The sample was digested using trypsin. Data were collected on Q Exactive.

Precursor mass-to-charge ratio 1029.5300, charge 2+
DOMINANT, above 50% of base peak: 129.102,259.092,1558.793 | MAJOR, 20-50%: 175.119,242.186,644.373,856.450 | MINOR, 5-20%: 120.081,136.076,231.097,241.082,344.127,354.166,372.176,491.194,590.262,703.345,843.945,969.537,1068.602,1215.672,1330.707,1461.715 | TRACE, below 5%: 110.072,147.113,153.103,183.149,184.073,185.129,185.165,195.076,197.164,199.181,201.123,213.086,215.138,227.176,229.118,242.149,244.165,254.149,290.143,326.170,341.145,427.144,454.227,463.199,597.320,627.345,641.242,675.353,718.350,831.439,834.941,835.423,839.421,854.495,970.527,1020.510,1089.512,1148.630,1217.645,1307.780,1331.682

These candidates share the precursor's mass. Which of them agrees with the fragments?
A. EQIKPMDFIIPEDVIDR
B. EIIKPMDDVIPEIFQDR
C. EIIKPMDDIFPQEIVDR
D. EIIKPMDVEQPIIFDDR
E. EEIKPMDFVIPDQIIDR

Candidate E. Ion matches (b and y): 3 for A, 2 for B, 4 for C, 2 for D and 14 for E.

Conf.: almost certain
Fragment matches: 175.119 y1 | 290.143 y2 | 644.373 y5 | 856.450 y7 | 969.537 y8 | 1068.602 y9 | 1215.672 y10 | 1330.707 y11 | 1558.793 y13 | 843.945 y14^2 | 259.092 b2 | 372.176 b3 | 597.320 b5 | 1089.512 b9 | 627.345 y5-NH3 | 839.421 y7-NH3 | 834.941 y14-H2O^2 | 835.423 y14-NH3^2 | 241.082 b2-H2O | 354.166 b3-H2O | 231.097 a2 | 199.181 internal-II-CO | 201.123 internal-ID-CO | 213.086 internal-PD | 227.176 internal-II | 229.118 internal-ID | 242.149 internal-QI | 242.186 internal-IK | 326.170 internal-IPD | 341.145 internal-PDQ | 344.127 internal-PMD | 454.227 internal-IPDQ | 491.194 internal-PMDF | 590.262 internal-PMDFV | 703.345 internal-PMDFVI | 120.081 Imm-F